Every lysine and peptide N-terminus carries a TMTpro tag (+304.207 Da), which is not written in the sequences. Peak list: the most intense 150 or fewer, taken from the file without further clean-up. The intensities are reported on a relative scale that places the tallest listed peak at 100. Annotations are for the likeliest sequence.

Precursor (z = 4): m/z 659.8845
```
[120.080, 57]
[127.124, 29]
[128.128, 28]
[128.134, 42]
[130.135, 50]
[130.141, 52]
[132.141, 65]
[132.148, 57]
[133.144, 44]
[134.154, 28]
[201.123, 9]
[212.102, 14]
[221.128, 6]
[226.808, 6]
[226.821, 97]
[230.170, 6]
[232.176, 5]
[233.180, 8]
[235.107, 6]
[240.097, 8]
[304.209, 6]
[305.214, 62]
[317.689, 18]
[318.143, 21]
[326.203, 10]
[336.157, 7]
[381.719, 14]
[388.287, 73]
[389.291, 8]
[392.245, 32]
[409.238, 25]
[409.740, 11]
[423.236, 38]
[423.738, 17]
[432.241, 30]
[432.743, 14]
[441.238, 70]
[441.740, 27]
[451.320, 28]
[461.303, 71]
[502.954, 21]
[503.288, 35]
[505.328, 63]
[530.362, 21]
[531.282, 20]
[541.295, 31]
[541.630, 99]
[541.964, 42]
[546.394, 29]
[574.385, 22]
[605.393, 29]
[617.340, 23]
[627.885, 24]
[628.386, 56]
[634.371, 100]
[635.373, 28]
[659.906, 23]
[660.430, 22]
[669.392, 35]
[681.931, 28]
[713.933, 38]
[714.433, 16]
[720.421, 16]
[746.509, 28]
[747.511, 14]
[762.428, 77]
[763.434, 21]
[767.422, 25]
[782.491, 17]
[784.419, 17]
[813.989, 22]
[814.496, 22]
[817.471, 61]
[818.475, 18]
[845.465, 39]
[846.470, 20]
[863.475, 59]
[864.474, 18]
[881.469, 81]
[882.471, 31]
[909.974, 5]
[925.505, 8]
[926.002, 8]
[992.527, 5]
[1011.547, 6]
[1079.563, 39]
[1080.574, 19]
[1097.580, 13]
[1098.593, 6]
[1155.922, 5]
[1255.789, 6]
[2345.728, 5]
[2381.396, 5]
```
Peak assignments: 451.32 y(1) +K; 669.39 y(3) +AM[Oxidation]; 784.42 y(4) +N[Deamidated]; 881.47 y(5) +P; 441.24 y(5) 2+; 713.93 y(7) 2+ +IK; 813.99 y(9) 2+ +SI; 392.25 b(1) +S; 505.33 b(2) +I; 634.37 b(3) +E; 762.43 b(4) +Q; 863.48 b(5) +T; 1097.58 b(7) +FS; 605.39 y(3)-CH4SO; 720.42 y(4)-CH4SO; 817.47 y(5)-CH4SO; 409.24 y(5)-CH4SO 2+; 681.93 y(7)-CH4SO 2+; 845.47 b(5)-H2O; 992.53 b(6)-H2O; 1079.56 b(7)-H2O; 318.14 internal TFS-H2O; 336.16 internal TFS; 746.51 internal SIIK; 120.08 immonium F; 305.21 intact tag; 127.12 reporter ion; 128.13 reporter ion; 128.13 reporter ion; 130.14 reporter ion; 130.14 reporter ion; 132.14 reporter ion; 132.15 reporter ion; 133.14 reporter ion; 134.15 reporter ion; 409.74 y(5)-CH4SO 2+ iso1; 441.74 y(5) 2+ iso1; 635.37 b(3) iso1; 714.43 y(7) 2+ iso1; 747.51 internal SIIK iso1; 763.43 b(4) iso1; 814.50 y(9) 2+ iso1; 818.48 y(5)-CH4SO iso1; 846.47 b(5)-H2O iso1; 864.47 b(5) iso1; 882.47 y(5) iso1; 1080.57 b(7)-H2O iso1; 1098.59 b(7) iso1
Best candidate: SIEQTFSIIKPN[Deamidated]AM[Oxidation]K - confident, 99%
Mods: deamidation on N12 and oxidation on M14 | Monoisotopic mass: 2635.5077 Da | Intensity explained: 62% | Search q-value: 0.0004 | Precursor neutral mass: 2635.509 Da | Order not fixed by the main ion series: I9-K10, A13-M14

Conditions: Digestion enzyme: trypsin. Mass spectrometer used: Orbitrap Fusion Lumos.